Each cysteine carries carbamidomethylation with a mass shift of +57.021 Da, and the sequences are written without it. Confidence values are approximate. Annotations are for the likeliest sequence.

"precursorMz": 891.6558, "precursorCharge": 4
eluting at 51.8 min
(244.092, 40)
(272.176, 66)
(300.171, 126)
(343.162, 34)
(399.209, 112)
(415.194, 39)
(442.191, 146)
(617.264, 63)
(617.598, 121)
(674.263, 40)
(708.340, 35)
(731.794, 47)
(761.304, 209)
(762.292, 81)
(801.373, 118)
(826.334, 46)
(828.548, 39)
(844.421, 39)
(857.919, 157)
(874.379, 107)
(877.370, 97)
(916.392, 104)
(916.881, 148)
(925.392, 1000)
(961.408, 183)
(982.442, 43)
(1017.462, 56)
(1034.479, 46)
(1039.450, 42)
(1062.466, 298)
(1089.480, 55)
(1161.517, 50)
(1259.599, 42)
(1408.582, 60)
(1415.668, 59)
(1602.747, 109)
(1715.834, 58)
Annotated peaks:
399.209,y3 +SHR
674.263,y5 +CD
761.304,y6 +S
874.379,y7 +L
961.408,y8 +S
1062.466,y9 +T
1161.517,y10 +V
1408.582,y12 +SC
826.334,y15++ +GAD
925.392,y17++ +PT
617.264,y17+++
1039.450,y19++ +DI
300.171,b2 +IW
415.194,b3 +D
1017.462,b8
1259.599,b9 +K(+114.04)
801.373,b12++ +VQD
857.919,b13++ +I
916.392,y17-H2O++
916.881,y17-NH3++
272.176,a2
244.092,int. QD
343.162,int. VQD
442.191,int. PTGAD
617.598,y17+++ M+1
Putative peptide: IWDTDRETK(+114.04)VQDIPTGADSCVTSLSCDSHR
Confidence in the match: 99%
Could also be: -
Modified residues: a diglycine remnant of ubiquitin on K9 | Elemental formula: C145H231N45O56S2 | Theoretical neutral mass: 3562.6053 Da | Precursor mass error: -3.1 ppm | Bond coverage: 16 of 29 | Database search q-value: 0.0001 | Protein: Regulatory-associated protein of mTOR (Rptor, Q8K4Q0) | Taxon: Mus musculus | Order not shown by the fragments: I1-W2, T4-T8, V10-Q11, P14-T15, G16-D18, S19-C20, C26-D27, S28-R30

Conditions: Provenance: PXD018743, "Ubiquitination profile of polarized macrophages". The sample originates from Mus musculus. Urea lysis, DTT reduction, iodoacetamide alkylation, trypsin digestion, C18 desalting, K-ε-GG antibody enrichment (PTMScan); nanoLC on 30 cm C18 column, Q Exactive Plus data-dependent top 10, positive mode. Sample details: material: macrophages; treatment: vehicle (PBS); extract: K-ε-GG ubiquitin remnant peptide enrichment. The peptides result from digestion with trypsin. Fragmentation technique: HCD.